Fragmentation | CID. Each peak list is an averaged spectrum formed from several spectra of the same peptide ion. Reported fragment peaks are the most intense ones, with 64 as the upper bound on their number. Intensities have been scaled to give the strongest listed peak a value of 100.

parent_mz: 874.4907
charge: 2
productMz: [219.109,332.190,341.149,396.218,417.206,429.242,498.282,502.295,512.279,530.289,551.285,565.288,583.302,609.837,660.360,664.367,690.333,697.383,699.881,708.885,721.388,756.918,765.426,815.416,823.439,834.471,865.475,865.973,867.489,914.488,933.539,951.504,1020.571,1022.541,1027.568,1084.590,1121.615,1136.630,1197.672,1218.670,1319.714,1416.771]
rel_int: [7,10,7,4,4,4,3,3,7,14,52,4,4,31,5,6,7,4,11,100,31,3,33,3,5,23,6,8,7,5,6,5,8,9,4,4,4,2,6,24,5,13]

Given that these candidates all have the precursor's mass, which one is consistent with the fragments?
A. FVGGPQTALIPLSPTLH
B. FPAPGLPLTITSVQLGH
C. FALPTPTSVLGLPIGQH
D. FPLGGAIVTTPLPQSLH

C, i.e. FALPTPTSVLGLPIGQH. Number of matched b and y ions: 0 for A, 1 for B, 24 for C and 0 for D.

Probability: 99%
Fragment matches: 219.109 b2, 332.190 b3, 341.149 y3, 396.218 internal-PIGQ, 429.242 b4, 498.282 internal-PTSVL, 502.295 a5, 512.279 b5-H2O, 530.289 b5, 551.285 y5, 583.302 internal-PTPTSV, 609.837 y12^2, 660.360 y13^2, 664.367 y6, 699.881 y14-H2O^2, 708.885 y14^2, 721.388 y7, 756.918 y15-NH3^2, 765.426 y15^2, 815.416 b8, 834.471 y8, 865.475 precursor-H2O^2, 865.973 precursor-NH3^2, 914.488 b9, 933.539 y9, 1020.571 y10, 1027.568 b10, 1084.590 b11, 1121.615 y11, 1197.672 b12, 1218.670 y12, 1319.714 y13, 1416.771 y14